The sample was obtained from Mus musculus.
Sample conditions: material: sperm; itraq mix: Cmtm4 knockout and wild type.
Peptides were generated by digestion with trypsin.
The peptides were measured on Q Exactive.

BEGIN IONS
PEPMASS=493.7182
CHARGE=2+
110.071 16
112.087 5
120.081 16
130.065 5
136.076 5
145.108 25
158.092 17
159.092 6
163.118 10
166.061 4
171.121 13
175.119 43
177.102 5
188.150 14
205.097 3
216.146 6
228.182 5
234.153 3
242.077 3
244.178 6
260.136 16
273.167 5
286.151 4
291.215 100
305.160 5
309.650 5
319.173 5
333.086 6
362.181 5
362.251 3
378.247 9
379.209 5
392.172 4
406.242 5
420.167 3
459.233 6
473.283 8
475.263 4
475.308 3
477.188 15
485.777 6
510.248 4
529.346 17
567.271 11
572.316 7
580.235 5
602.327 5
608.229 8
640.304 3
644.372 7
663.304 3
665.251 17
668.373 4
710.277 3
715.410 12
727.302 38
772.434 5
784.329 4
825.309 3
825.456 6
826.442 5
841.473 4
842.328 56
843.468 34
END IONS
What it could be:
1) (+144.10)-DC(+57.02)GMGFR: 99%
Formula: C37[13C]3H63N12[15N]O12S2; Mass error: -1.3 ppm; Share of listed intensity explained: 35%; Backbone bonds with an ion: 6 of 6; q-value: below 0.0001
Interpreted peaks: imm. R-NH3 112.087; imm. F 120.081; cleaved tag 145.108; y1-NH3 158.092; y1 175.119; b1 260.136; y2-NH3 305.160; y3-NH3 362.181; y3 379.209; a2 392.172; b2 420.167; b3 477.188; y4 510.248; y5 567.271; a4 580.235; b4 608.229; b5 665.251; y6-NH3 710.277; y6 727.302